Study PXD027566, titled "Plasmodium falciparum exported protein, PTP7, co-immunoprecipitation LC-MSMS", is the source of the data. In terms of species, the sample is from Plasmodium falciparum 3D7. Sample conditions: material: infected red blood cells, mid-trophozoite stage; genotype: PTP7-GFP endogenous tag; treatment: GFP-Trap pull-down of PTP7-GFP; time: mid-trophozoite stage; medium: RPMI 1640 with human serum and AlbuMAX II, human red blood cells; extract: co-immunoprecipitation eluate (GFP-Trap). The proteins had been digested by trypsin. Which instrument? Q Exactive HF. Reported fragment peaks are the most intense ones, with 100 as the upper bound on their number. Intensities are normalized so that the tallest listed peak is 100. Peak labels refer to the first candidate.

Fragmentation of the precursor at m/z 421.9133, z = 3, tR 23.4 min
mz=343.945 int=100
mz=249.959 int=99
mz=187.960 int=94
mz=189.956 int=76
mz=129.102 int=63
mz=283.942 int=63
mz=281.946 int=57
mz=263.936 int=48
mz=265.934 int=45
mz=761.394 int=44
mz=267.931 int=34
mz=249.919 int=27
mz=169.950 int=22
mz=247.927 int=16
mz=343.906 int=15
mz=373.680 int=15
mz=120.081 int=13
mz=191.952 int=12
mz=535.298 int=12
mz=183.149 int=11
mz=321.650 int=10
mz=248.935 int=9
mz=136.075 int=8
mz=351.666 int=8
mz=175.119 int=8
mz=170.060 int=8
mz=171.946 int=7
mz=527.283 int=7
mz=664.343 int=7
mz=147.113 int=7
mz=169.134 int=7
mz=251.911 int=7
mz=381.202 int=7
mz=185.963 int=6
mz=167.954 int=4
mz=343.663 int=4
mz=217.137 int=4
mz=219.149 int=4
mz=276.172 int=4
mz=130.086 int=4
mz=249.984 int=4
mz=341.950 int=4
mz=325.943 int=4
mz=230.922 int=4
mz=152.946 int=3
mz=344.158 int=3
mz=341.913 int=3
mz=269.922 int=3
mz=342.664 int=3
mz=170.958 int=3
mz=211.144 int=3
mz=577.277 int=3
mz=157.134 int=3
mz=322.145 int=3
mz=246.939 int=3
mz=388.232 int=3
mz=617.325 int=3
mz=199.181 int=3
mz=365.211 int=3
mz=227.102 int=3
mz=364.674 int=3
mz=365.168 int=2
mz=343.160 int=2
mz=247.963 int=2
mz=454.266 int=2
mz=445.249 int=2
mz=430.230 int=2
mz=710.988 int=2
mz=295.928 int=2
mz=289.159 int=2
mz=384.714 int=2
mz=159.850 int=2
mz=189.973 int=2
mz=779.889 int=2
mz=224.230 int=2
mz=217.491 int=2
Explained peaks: 175.119 y(1) +R, 289.159 y(2) +N, 388.232 y(3) +V, 535.298 y(4) +F, 664.343 y(5) +E, 761.394 y(6) +P, 381.202 y(6)++, 445.249 y(7)++ +K, 365.211 b(6)++, 211.144 b(2)-NH3, 120.081 immonium F
Match: KVFKPEFVNR
Estimated confidence: very likely
Modified residues: none; Elemental formula: C60H94N16O14; Matched intensity: 10%; Bonds covered: 7 of 9; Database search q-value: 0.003; Protein match: Heat shock protein 101 (PF3D7_1116800, Q8IIJ8); Protein positions: 791-800; Measured neutral mass: 1262.718 Da